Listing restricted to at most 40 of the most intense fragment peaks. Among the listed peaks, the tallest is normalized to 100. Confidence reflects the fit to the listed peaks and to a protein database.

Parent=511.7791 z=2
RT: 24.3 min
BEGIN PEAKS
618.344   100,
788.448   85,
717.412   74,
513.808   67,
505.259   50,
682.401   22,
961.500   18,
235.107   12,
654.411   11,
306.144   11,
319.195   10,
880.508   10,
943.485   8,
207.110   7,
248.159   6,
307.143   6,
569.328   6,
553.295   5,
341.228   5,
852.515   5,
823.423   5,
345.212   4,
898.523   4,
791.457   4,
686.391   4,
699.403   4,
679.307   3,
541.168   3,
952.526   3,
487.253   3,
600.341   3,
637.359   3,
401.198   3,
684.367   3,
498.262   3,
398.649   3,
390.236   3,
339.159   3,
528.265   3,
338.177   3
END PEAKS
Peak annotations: y6 at 618.344, y8 at 788.448, y7 at 717.412, y5 at 505.259, b2 at 235.107, b3 at 306.144, y3 at 319.195, a2 at 207.110, y7-H2O at 699.403, y5-H2O at 487.253, LGET internal at 401.198
Possible identities:
#1 AYAVLGETAK, very high, 99%
Chemical formula: C46H75N11O15 | Monoisotopic mass: 1021.5444 Da | Precursor mass error: -0.7 ppm | Bond coverage: 5 of 9 | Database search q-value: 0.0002 | Source protein: Cytochrome c-type biogenesis protein ccmI (CCNA_02850, A0A0H3CBP2) | Location: 324-333 | Order not shown by the fragments: A1-Y2, G6-E7, T8-K10

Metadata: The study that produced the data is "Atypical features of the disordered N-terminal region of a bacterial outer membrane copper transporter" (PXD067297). The sample under study is from Caulobacter vibrioides NA1000. Protein cleavage by trypsin. For these measurements the instrument was timsTOF Pro.